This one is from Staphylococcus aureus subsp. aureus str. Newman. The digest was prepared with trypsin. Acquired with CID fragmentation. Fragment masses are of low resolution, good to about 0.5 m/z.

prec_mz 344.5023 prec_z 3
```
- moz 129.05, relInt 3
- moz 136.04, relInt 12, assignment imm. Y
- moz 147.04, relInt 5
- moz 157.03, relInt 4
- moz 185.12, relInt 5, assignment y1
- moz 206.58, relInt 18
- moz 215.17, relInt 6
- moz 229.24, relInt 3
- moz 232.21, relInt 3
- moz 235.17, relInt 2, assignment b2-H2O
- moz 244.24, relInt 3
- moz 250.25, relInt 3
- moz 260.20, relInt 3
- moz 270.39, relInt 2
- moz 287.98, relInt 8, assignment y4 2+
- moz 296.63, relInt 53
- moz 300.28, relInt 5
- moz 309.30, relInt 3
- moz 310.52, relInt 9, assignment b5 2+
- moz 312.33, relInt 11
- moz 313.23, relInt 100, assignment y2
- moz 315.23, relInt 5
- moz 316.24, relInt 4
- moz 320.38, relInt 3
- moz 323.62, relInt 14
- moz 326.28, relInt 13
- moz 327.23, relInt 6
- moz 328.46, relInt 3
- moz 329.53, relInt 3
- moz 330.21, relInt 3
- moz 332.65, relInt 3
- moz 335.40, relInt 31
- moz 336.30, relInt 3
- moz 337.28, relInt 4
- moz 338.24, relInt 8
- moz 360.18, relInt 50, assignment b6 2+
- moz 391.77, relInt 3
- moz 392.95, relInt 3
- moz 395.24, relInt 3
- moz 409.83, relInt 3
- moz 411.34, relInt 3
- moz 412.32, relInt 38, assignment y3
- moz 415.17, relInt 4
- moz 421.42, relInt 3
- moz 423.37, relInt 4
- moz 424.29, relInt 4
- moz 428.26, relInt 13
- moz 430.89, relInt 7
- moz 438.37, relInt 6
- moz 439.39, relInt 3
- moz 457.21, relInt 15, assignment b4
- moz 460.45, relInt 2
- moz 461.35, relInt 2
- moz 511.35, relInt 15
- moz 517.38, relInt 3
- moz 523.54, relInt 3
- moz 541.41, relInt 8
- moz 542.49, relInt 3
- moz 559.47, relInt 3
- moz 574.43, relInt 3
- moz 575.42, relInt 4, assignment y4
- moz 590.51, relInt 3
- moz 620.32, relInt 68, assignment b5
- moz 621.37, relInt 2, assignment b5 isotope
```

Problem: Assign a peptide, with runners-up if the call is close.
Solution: DHGFYVQR(+10)
Confidence: 95%

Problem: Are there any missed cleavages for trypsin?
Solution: No.

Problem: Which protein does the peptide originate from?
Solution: Uncharacterized protein (NWMN_0347, A0A0H3K6W6), residues 48 to 55.